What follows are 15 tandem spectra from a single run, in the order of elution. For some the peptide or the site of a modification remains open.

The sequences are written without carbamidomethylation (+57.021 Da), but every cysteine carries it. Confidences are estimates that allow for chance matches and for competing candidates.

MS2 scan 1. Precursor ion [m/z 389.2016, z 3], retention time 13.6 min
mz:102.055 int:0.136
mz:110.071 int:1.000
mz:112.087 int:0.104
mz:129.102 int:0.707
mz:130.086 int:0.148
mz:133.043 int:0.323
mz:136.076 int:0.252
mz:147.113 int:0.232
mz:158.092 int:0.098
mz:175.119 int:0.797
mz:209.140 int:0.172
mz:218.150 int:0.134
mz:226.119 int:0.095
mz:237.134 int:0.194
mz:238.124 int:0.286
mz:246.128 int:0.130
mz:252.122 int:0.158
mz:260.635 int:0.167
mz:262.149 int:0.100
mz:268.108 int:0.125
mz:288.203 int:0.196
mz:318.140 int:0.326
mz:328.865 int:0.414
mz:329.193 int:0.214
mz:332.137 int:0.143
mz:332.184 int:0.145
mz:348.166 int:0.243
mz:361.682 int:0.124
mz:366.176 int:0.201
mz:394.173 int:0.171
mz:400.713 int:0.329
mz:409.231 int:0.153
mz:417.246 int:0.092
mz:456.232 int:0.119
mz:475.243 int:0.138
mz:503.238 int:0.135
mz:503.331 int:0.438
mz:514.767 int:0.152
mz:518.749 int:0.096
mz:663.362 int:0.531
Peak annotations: y_1 +R (175.12), y_4 +LSK (503.33), y_5 +C (663.36), y_5(2+) (332.18), y_6(2+) +H (400.71), y_8(2+) +VE (514.77), b_2 +HV (237.13), b_3 +E (366.18), b_4 +H (503.24), b_4(2+) (252.12), b_5(2+) +C (332.14), y_1-17 (158.09), y_7-18(2+) (456.23), b_3-18 (348.17), a_2 (209.14), a_4 (475.24), Imm-E (102.06), Imm-H (110.07), Imm-R-17 (112.09), Imm-C(cam) (133.04)
Candidates, best first:
1. HVEHCLSKR | 95%
Mods: only the fixed ones; Formula: C48H80N18O14S; Bond coverage: 6 of 8; Measured neutral mass: 1164.583 Da

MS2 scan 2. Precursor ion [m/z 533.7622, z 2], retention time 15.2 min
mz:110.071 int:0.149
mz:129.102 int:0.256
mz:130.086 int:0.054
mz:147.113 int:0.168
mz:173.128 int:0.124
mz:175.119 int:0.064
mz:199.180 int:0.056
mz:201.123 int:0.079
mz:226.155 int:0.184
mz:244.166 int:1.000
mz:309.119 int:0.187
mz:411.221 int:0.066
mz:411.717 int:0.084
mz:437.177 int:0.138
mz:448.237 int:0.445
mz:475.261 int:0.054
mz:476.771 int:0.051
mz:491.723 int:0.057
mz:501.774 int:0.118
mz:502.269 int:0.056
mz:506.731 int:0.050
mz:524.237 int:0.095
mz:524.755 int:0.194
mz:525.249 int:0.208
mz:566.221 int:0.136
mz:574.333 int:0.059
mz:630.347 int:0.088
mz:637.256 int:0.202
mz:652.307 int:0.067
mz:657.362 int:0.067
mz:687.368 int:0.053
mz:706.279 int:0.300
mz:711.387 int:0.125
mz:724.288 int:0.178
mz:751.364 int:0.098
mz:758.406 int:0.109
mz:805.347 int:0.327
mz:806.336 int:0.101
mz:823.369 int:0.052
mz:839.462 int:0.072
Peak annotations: y_1 +K (147.11), y_2 +P (244.17), y_6 (751.36), b_7 (823.37), y_1-18 (129.10), y_1-17 (130.09), y_2-18 (226.16), b_7-18 (805.35), b_7-17 (806.34), precursor-18(2+) (524.76), precursor-17(2+) (525.25)
Candidates, best first:
1. MLAQESYPK | 80%
2. none of these | 20%
Measured neutral mass: 1065.510 Da
Further peaks fit a co-eluting peptide: ILQHVQATR/2 at m/z 533.31, with y_1 (175.12), y_4 (475.26), y_5 (574.33), y_6 (711.39), y_7 (839.46)

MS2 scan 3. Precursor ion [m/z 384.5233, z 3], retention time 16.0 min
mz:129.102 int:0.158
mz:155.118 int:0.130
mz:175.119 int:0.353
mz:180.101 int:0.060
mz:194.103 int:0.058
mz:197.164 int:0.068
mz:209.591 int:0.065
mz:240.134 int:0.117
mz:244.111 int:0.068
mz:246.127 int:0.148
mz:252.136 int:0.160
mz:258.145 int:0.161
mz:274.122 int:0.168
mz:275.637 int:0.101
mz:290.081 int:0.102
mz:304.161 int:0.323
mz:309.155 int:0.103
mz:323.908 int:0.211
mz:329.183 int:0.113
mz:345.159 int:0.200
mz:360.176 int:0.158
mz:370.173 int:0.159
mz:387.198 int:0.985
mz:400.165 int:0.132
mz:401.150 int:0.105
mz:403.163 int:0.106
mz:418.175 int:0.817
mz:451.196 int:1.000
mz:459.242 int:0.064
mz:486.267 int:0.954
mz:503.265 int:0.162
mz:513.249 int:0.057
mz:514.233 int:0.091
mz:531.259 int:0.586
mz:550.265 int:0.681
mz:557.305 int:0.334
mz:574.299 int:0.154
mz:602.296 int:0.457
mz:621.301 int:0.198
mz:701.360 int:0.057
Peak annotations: y_1 +R (175.12), y_2 +E (304.16), y_3 +M(ox) (451.20), y_4 +V (550.27), y_4(2+) (275.64), y_5 +A (621.30), b_2 +KE (258.15), b_3 +C (418.18), b_3(2+) (209.59), b_4 +L (531.26), b_5 +A (602.30), b_6 +V (701.36), y_3-64 (387.20), y_4-64 (486.27), y_5-64 (557.31), b_2-18 (240.13), b_3-18 (400.17), b_3-17 (401.15), b_4-18 (513.25), b_4-17 (514.23), a_4 (503.27), a_5 (574.30), int. CL-28 (246.13), int. CL (274.12), int. EC (290.08), int. CLA (345.16), int. ECL (403.16)
Candidates, best first:
1. KECLAVM(ox)ER | 99%
Mods: oxidation on M7; Formula: C46H82N14O16S2; Bond coverage: 7 of 8; Measured neutral mass: 1150.548 Da

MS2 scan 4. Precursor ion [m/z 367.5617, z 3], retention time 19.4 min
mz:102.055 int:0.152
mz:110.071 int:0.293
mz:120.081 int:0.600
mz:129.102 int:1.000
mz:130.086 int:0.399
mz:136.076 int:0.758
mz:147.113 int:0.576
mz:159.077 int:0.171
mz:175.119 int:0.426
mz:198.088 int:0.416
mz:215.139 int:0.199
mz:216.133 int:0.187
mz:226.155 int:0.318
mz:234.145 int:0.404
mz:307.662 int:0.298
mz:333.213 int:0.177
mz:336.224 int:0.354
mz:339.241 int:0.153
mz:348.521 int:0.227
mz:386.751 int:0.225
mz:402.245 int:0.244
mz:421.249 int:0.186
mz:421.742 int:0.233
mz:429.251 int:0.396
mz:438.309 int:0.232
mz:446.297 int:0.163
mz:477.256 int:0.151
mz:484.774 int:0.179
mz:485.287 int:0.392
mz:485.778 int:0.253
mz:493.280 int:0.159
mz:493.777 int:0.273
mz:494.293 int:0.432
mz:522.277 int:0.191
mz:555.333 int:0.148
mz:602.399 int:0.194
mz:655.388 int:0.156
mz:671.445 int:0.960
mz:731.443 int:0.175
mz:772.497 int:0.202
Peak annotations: y_1 +K (147.11), y_2 +S (234.15), y_3 +V (333.21), y_4 +I (446.30), y_6 +PK (671.45), y_6(2+) (336.22), y_7 +T (772.50), y_7(2+) (386.75), y_10(2+) +GSA (494.29), b_7 (655.39), y_1-18 (129.10), y_1-17 (130.09), y_2-18 (216.13), y_4-17(2+) (215.14), y_10-18(2+) (485.29), y_10-17(2+) (485.78), int. SA (159.08), int. PK (226.16), int. PKI (339.24), int. PKIV (438.31)
Candidates, best first:
1. LGSATPKIVSK | 95%
Mods: none; Formula: C49H89N13O15; Bond coverage: 7 of 10; Measured neutral mass: 1099.663 Da

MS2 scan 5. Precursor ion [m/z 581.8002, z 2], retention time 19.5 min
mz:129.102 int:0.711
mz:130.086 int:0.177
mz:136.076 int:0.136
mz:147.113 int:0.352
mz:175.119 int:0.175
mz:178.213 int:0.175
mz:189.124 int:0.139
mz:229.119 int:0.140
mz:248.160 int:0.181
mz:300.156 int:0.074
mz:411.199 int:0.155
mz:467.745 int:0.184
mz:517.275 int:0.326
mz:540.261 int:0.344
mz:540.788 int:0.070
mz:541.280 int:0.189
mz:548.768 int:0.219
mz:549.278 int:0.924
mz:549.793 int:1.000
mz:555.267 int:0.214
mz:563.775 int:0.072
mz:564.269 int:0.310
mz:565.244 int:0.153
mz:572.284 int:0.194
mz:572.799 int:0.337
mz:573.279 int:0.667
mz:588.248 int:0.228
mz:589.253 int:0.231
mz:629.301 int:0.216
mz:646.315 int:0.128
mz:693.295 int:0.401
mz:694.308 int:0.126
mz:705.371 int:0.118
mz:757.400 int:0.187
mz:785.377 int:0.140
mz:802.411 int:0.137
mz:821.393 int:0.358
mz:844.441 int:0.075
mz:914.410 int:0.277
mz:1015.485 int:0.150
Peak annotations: no assignments
Candidates, best first: no reliable match
Measured neutral mass: 1161.586 Da

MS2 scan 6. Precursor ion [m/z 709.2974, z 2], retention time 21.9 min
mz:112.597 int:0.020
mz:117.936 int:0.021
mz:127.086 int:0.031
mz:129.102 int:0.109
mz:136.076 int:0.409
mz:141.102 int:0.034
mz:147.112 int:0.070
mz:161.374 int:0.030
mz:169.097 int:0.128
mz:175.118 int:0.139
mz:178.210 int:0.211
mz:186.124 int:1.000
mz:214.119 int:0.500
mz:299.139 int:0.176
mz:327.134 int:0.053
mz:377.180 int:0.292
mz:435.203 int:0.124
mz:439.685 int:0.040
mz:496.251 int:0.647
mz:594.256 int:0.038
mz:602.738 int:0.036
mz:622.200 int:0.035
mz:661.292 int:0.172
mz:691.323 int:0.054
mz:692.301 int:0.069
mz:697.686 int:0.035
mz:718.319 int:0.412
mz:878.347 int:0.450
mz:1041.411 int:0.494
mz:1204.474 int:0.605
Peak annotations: y_1 +K (147.11), y_3 +CQ (435.20), y_5 +PE (661.29), y_6 +G (718.32), y_7 +C (878.35), y_8 +Y (1041.41), y_9 +Y (1204.47), y_9(2+) (602.74), b_2 +NV (214.12), b_3 +Y (377.18), y_1-18 (129.10), a_2 (186.12), int. YY-28 (299.14), int. YY (327.13), Imm-Y (136.08)
Candidates, best first:
1. NVYYCGPECQK | 99%
Mods: only the fixed ones; Formula: C60H88N16O20S2; Bond coverage: 7 of 10; Measured neutral mass: 1416.580 Da

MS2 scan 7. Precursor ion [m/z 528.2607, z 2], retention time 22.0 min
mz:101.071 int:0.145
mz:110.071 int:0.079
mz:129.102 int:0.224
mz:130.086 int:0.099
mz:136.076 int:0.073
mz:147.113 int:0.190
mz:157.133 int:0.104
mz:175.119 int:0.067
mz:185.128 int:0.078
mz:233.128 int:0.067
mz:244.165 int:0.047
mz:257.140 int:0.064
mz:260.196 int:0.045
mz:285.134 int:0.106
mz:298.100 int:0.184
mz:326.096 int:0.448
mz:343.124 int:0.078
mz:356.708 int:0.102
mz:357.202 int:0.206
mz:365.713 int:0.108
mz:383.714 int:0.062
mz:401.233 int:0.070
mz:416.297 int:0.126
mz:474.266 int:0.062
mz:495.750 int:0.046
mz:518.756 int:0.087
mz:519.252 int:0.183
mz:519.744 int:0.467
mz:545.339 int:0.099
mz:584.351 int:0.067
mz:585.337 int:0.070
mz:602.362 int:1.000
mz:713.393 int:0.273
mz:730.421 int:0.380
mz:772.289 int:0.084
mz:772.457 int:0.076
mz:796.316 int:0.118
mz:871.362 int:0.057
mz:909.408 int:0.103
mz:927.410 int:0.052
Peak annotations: no assignments
Candidates, best first: none found
Measured neutral mass: 1054.507 Da

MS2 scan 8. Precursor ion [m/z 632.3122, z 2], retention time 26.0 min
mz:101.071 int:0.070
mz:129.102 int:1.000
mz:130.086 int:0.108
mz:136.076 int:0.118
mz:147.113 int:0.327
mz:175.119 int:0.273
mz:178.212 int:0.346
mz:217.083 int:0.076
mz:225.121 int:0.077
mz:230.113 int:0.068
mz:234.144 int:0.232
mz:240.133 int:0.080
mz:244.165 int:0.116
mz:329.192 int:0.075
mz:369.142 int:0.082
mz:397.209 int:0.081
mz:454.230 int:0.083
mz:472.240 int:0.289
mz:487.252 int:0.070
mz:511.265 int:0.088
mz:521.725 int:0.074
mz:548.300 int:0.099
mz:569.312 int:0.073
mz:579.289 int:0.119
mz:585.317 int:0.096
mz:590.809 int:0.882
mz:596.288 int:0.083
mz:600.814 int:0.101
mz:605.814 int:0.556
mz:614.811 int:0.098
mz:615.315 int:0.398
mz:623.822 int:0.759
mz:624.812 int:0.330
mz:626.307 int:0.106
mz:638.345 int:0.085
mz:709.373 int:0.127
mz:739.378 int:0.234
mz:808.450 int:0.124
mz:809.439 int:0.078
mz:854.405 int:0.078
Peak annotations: no assignments
Candidates, best first: no reliable match
Measured neutral mass: 1262.610 Da

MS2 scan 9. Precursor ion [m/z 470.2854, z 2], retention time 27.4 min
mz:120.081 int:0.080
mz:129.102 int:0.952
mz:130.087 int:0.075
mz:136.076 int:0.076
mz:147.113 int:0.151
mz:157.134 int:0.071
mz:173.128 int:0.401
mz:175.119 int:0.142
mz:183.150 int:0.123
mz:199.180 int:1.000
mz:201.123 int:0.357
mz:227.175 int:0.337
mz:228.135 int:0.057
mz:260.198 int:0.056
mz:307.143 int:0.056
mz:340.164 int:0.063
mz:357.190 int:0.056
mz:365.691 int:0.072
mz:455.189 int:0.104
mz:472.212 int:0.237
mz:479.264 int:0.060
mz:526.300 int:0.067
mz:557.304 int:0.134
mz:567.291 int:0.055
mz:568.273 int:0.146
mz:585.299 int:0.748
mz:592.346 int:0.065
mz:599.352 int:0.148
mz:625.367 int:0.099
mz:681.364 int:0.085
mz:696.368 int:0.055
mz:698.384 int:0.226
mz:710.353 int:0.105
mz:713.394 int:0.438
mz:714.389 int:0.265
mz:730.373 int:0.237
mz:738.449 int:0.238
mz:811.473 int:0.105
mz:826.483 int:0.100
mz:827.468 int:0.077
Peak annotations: no assignments
Candidates, best first: unassigned
Measured neutral mass: 938.556 Da

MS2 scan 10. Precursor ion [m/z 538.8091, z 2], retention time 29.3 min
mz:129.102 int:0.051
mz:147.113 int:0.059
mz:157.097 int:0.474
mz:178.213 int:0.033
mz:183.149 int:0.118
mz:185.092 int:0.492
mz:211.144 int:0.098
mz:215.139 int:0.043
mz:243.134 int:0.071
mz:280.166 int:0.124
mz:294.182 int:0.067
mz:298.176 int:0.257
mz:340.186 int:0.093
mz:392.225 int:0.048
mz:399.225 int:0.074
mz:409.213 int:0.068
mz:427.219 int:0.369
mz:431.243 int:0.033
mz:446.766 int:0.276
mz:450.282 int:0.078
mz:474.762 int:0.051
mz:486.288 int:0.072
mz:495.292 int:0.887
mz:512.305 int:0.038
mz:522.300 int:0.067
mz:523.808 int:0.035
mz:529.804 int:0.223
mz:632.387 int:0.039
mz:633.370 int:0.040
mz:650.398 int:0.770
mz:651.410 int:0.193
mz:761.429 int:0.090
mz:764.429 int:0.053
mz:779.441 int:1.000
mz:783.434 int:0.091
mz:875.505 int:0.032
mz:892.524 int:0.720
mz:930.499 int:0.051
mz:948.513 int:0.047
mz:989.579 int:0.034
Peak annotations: y_1 +K (147.11), y_2 +F (294.18), y_3 +R (450.28), y_5 +IS (650.40), y_6 +E (779.44), y_7 +L (892.52), y_7(2+) (446.77), y_8 +P (989.58), y_8(2+) (495.29), b_2 +SP (185.09), b_3 +L (298.18), b_4 +E (427.22), b_7 +ISR (783.43), b_7(2+) (392.23), b_8 +F (930.50), y_1-18 (129.10), y_5-18 (632.39), y_5-17 (633.37), y_6-18 (761.43), y_7-17 (875.51), y_8-18(2+) (486.29), b_3-18 (280.17), a_2 (157.10), a_4 (399.23), precursor-18(2+) (529.80), int. PL-28 (183.15), int. PL (211.14), int. LE-28 (215.14), int. LE (243.13), int. PLE (340.19), y_5 13C (651.41)
Candidates, best first:
1. SPLEISRFK | 98%
Mods: none; Formula: C49H81N13O14; Bond coverage: 7 of 8; Measured neutral mass: 1075.604 Da

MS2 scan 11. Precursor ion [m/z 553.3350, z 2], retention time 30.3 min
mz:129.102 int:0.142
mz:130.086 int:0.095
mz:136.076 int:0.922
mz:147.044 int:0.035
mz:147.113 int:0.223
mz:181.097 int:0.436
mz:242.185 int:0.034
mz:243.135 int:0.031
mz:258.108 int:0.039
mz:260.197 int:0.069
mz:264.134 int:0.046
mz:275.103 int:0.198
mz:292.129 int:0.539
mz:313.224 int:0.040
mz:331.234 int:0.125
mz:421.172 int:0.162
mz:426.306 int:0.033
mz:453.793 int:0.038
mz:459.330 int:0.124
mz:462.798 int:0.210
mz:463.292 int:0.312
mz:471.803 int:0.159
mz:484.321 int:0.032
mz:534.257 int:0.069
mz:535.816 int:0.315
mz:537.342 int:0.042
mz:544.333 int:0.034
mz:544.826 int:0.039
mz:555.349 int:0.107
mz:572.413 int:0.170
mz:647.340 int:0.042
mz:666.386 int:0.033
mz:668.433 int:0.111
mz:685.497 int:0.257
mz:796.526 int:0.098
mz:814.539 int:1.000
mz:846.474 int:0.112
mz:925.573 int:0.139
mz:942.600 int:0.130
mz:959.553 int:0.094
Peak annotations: y_1 +K (147.11), y_2 +I (260.20), y_3 +A (331.23), y_4 +K (459.33), y_5 +L (572.41), y_6 +L (685.50), y_7 +E (814.54), y_8 +Q (942.60), y_8(2+) (471.80), b_2 +YQ (292.13), b_3 +E (421.17), b_4 +L (534.26), b_5 +L (647.34), b_7 +KA (846.47), b_8 +I (959.55), y_1-18 (129.10), y_1-17 (130.09), y_2-18 (242.19), y_3-18 (313.22), y_7-18 (796.53), y_8-17 (925.57), y_8-18(2+) (462.80), y_8-17(2+) (463.29), b_2-17 (275.10), a_2 (264.13), precursor-18(2+) (544.33), precursor-17(2+) (544.83), int. EL (243.14), int. QE (258.11), int. LLKA (426.31), int. ELLK (484.32), Imm-Y (136.08)
Candidates, best first:
1. YQELLKAIK | 99%
Mods: none; Formula: C52H88N12O14; Bond coverage: 8 of 8; Measured neutral mass: 1104.655 Da

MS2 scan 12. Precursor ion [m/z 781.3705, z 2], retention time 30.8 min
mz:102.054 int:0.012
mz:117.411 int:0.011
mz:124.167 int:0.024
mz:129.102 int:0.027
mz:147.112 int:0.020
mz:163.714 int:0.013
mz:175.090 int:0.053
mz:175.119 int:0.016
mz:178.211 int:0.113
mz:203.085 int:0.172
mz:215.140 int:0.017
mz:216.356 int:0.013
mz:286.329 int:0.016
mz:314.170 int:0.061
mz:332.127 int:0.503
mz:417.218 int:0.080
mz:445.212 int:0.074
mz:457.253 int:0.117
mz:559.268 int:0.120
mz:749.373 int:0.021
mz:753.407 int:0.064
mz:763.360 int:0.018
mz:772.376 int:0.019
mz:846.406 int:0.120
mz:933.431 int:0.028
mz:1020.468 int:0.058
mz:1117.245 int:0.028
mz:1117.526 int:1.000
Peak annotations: y_1 +R (175.12), y_4 +PGQ (457.25), y_7 +PYE (846.41), y_8 +S (933.43), y_9 +S (1020.47), y_10 +P (1117.53), y_10(2+) (559.27), b_2 +MA (203.09), b_3 +E (332.13), b_4 +I (445.21), a_2 (175.09), a_4 (417.22), precursor-18(2+) (772.38), int. AEI (314.17), Imm-E (102.05)
Candidates, best first:
1. MAEIPSSPYEPGQR | 99%
Mods: none; Formula: C67H104N18O23S; Bond coverage: 8 of 13; Measured neutral mass: 1560.726 Da

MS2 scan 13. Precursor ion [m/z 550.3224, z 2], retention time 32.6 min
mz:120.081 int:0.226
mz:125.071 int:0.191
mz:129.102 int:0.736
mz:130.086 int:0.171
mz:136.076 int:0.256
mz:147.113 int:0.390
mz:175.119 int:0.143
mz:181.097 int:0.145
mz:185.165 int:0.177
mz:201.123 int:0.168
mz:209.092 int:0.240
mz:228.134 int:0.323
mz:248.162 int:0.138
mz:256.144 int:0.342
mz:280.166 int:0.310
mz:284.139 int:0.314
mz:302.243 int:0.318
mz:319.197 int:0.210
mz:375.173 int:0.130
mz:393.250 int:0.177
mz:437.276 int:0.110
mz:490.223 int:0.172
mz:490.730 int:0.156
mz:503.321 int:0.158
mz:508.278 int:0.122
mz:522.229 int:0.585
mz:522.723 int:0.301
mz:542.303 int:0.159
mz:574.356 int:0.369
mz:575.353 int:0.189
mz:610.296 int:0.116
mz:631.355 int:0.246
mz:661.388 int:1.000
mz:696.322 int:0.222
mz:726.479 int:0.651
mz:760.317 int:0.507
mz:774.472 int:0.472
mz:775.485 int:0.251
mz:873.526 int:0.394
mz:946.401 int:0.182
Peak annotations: y_1 +K (147.11), y_2 +T (248.16), y_3 +A (319.20), y_5 +AI (503.32), y_6 +A (574.36), y_7 +S (661.39), y_8 +L (774.47), y_9(2+) +V (437.28), y_1-18 (129.10), y_1-17 (130.09), b_2-18 (209.09), b_5-18 (508.28), y_6 13C (575.35), y_8 13C (775.49)
Candidates, best first:
1. EPVLSAAIATK | 99%
Mods: none; Formula: C49H86N12O16; Bond coverage: 8 of 10; Measured neutral mass: 1098.630 Da

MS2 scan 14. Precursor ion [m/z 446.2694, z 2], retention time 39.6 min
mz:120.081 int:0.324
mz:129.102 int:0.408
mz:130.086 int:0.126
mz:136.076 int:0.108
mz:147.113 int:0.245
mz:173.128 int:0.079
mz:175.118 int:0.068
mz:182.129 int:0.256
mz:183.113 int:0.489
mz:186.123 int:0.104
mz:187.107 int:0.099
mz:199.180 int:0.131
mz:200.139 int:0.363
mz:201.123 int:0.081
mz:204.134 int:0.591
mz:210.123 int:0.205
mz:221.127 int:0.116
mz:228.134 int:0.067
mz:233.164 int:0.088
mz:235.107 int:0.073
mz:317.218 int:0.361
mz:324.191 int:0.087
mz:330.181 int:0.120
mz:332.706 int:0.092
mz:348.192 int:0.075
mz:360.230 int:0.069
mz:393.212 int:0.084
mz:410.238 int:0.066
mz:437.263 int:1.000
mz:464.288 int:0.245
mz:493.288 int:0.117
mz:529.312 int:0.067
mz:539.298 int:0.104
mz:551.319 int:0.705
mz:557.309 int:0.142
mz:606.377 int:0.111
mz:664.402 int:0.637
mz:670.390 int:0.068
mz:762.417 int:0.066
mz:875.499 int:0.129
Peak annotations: y_1 +K (147.11), y_2 +G (204.13), y_3 +L (317.22), y_4 +F (464.29), y_5 +S (551.32), y_6 +L (664.40), y_6(2+) (332.71), b_2 +QV (228.13), y_1-18 (129.10), y_1-17 (130.09), y_2-18 (186.12), y_2-17 (187.11), b_2-18 (210.12), b_3-17 (324.19), b_4-18 (410.24), b_5-18 (557.31), b_6-18 (670.39), a_2 (200.14), precursor-18(2+) (437.26), int. LS-28 (173.13), int. LS-18 (183.11), int. LS (201.12), int. SF (235.11), int. LSF-18 (330.18), int. LSF (348.19), Imm-F (120.08)
Candidates, best first:
1. QVLSFLGK | 99%
Mods: none; Formula: C42H70N10O11; Bond coverage: 6 of 7; Measured neutral mass: 890.524 Da

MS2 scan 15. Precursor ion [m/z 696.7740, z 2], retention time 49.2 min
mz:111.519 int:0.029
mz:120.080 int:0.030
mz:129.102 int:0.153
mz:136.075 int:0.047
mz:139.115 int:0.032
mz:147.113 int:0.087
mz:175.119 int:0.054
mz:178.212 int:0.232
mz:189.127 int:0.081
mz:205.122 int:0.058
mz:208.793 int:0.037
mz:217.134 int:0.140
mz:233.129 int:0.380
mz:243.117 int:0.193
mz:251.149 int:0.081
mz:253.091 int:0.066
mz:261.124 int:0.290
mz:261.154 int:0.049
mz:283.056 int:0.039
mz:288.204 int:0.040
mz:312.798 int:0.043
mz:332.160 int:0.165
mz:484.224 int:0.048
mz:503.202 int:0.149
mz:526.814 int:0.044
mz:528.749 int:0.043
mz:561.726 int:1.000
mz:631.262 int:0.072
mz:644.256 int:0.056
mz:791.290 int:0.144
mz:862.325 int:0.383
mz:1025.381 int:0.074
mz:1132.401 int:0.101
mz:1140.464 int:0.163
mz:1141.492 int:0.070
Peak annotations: no assignments
Candidates, best first: unknown
Measured neutral mass: 1391.533 Da

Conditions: The measurements used Orbitrap Fusion ETD as the mass spectrometer and HCD for fragmentation. These are synthetic peptides, not a digest.